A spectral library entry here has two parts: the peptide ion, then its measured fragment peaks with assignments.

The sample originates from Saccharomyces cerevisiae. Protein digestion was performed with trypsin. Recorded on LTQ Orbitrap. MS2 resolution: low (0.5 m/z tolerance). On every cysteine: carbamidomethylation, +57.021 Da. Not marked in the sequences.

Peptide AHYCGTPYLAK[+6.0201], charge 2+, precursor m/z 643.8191
  209.15	160 "b2"
  372.27	122 "b3"
  554.33	46
  571.49	99
  572.40	71
  585.68	42
  587.12	36
  590.63	41
  594.50	50
  595.91	59
  597.27	88 "y5"
  598.22	83
  599.25	129
  600.38	54
  602.22	62
  603.77	44
  607.19	92
  608.19	312 "y10^2"
  609.05	114
  609.81	43
  610.76	44
  611.59	59
  613.25	98
  614.33	54
  618.42	58
  619.77	83
  620.88	199
  621.99	161
  622.80	56
  623.45	48
  624.83	240
  625.52	144
  626.27	999
  627.18	354
  628.64	290
  629.49	155
  630.13	81
  631.20	451
  632.17	281
  633.09	371
  634.06	504
  635.02	778 "precursor-H2O^2"
  635.99	153
  671.78	55
  676.74	43
  690.42	88 "b6"
  701.23	39
  702.36	39
  706.59	38
  710.17	38
  712.00	36
  716.91	42
  720.19	39
  721.21	42
  726.59	38
  728.49	50
  739.72	48
  755.60	124 "y7"
  915.39	205 "y8"
  916.39	77 "y8 M+1"
  1078.36	585 "y9"
  1079.43	305 "y9 M+1"
  1080.42	94
  1140.55	41
Certainty: secure

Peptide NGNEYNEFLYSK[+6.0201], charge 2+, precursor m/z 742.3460
  234.17	174
  269.23	77 "b3-NH3"
  397.23	400
  407.22	109
  415.16	103 "b4"
  431.39	131
  516.32	111 "y4"
  526.49	78 "y8-H2O^2"
  544.32	258
  560.20	123 "b5-H2O"
  561.24	120
  615.56	69
  631.90	89
  638.24	72
  647.13	74
  648.49	90
  655.57	79
  656.89	89 "y10^2"
  658.04	77
  662.18	208
  663.46	238 "y5"
  664.84	93
  683.26	189
  685.55	66 "y11^2"
  692.49	71 "b6"
  702.68	94
  704.06	109
  709.99	96
  712.33	110
  716.22	160
  718.09	108
  720.32	87
  723.12	197
  724.21	620
  724.93	668
  732.71	665
  733.58	358
  791.56	98
  792.53	177 "y6"
  799.44	999
  800.57	343
  804.27	114 "b7-NH3"
  821.47	71 "b7"
  905.36	86
  906.54	403 "y7"
  907.70	176 "y7 M+1"
  928.51	299
  929.71	128
  1052.43	110
  1053.68	166
  1054.63	73
  1057.33	289
  1058.62	83
  1067.48	67
  1068.43	175
  1069.52	661 "y8"
  1070.35	164 "y8 M+1"
  1183.66	135
  1197.29	142
  1198.62	438 "y9"
  1220.50	97
  1221.10	69
  1232.63	159
  1233.58	143
Certainty: secure